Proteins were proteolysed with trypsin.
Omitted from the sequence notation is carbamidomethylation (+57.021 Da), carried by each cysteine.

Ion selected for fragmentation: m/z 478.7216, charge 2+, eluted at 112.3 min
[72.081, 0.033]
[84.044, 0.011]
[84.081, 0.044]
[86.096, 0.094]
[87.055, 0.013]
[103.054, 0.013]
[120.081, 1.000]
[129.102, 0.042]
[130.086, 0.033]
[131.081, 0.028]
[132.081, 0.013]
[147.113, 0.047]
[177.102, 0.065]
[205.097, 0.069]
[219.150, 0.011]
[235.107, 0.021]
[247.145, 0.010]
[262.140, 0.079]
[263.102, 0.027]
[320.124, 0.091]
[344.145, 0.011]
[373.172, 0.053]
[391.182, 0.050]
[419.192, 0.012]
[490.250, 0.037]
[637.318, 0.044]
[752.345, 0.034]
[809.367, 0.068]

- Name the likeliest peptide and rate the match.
  * FGDFVEDK [0.99]

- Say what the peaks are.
  imm. V 72.081
imm. E-H2O 84.044
imm. K-NH3 84.081
imm. F 120.081
y1-H2O 129.102
y1-NH3 130.086
y1 147.113
a2 177.102
b2 205.097
int. FV-CO 219.150
int. DF-CO 235.107
int. FV 247.145
y2 262.140
int. DF 263.102
b3 320.124
int. VED 344.145
y3-H2O 373.172
y3 391.182
int. GDFV 419.192
y4 490.250
y5 637.318
y6 752.345
y7 809.367

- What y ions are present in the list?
  y1, y2, y3, y4, y5, y6 and y7.

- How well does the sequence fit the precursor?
  The theoretical m/z is 478.7216, which gives an error of -0.1 ppm.

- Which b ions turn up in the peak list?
  b2 and b3.